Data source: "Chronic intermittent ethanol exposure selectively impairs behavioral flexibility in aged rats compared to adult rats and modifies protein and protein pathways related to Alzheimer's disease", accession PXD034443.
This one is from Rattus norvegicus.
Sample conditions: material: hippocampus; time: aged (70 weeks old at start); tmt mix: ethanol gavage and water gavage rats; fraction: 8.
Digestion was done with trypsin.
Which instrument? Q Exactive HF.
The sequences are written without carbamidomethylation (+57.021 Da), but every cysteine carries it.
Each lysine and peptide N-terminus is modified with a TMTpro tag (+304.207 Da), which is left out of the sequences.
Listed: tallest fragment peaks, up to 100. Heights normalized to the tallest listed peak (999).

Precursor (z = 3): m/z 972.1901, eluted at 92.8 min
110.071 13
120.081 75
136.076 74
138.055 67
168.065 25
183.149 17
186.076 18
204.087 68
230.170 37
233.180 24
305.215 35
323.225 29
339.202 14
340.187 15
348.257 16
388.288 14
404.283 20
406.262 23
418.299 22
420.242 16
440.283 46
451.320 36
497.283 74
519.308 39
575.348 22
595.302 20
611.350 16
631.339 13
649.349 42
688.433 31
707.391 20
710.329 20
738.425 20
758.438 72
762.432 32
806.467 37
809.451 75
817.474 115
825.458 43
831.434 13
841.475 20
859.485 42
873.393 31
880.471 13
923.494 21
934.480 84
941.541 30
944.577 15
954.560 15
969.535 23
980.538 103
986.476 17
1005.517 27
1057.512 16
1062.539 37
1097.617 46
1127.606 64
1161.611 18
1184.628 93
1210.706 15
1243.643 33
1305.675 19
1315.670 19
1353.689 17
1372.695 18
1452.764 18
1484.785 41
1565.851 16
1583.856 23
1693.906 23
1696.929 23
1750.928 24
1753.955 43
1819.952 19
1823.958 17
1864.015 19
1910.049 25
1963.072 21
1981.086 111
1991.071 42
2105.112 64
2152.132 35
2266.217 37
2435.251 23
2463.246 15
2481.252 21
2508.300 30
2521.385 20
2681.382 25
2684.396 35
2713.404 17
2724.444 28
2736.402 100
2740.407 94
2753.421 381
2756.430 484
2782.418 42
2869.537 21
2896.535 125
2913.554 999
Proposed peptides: no confident match
Observed mass: 2913.548 Da